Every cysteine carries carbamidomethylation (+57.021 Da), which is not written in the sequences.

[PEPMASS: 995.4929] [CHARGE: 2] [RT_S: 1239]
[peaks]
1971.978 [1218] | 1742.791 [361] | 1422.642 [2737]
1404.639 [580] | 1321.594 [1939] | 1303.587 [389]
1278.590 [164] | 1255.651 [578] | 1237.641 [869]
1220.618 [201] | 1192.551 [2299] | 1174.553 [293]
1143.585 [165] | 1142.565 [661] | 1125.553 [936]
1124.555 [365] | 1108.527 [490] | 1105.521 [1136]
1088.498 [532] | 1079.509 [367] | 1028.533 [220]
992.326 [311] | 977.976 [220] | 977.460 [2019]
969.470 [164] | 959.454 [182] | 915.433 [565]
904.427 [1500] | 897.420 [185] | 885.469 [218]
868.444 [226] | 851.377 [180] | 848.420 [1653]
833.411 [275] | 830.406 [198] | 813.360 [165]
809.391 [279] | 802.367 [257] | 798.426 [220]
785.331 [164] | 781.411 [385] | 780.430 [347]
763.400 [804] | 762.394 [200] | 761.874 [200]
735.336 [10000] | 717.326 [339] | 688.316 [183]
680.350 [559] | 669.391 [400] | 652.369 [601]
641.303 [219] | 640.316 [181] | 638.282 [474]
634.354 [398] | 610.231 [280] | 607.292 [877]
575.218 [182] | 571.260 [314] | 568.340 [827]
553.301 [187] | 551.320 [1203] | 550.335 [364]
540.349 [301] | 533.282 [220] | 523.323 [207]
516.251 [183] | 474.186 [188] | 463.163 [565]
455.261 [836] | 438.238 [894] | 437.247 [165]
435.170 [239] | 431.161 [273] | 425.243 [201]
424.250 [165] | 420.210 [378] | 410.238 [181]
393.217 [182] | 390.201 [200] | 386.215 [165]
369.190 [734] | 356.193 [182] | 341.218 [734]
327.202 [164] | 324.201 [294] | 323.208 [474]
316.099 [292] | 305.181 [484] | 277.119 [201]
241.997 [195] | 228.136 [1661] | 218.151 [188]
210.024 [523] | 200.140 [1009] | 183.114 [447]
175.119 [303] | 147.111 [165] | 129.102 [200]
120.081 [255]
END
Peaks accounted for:
147.111	y1 +K
218.151	y2 +A
305.181	y3 +S
420.210	y4 +D
638.282	y6 +SM
735.336	y7 +P
848.420	y8 +I
977.460	y9 +E
1105.521	y10 +Q
1192.551	y11 +S
1321.594	y12 +E
1422.642	y13 +T
228.136	b2 +QV
341.218	b3 +L
455.261	b4 +N
568.340	b5 +L
669.391	b6 +T
798.426	b7 +E
885.469	b8 +S
1142.565	b10 +QE
1255.651	b11 +I
129.102	y1-H2O
717.326	y7-H2O
830.406	y8-H2O
959.454	y9-H2O
1088.498	y10-NH3
1174.553	y11-H2O
1303.587	y12-H2O
1404.639	y13-H2O
323.208	b3-H2O
437.247	b4-H2O
438.238	b4-NH3
550.335	b5-H2O
551.320	b5-NH3
652.369	b6-NH3
780.430	b7-H2O
781.411	b7-NH3
868.444	b8-NH3
1124.555	b10-H2O
1125.553	b10-NH3
1237.641	b11-H2O
200.140	a2
540.349	a5
327.202	internal-VLN
431.161	internal-PSMD
474.186	internal-ESQE
Match: QVLNLTESQEIPSMDSAK (firm, 99%)
Mass error: -0.6 ppm; Explained intensity: 70%; Precursor neutral mass: 1988.971 Da; Residues whose order the peaks leave open: Q1-V2, S13-M14

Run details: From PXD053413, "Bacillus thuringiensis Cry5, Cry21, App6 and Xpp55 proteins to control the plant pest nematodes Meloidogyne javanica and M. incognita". Sample species: Bacillus thuringiensis. Protein (10 µg) reduced with DTT, alkylated with iodoacetamide, trypsin digested; nanoLC on C18 (7–40% acetonitrile, 20 min) with data-dependent acquisition on a TripleTOF 6600plus. Digestion protease: trypsin. Mass spectrometer used: TripleTOF 6600.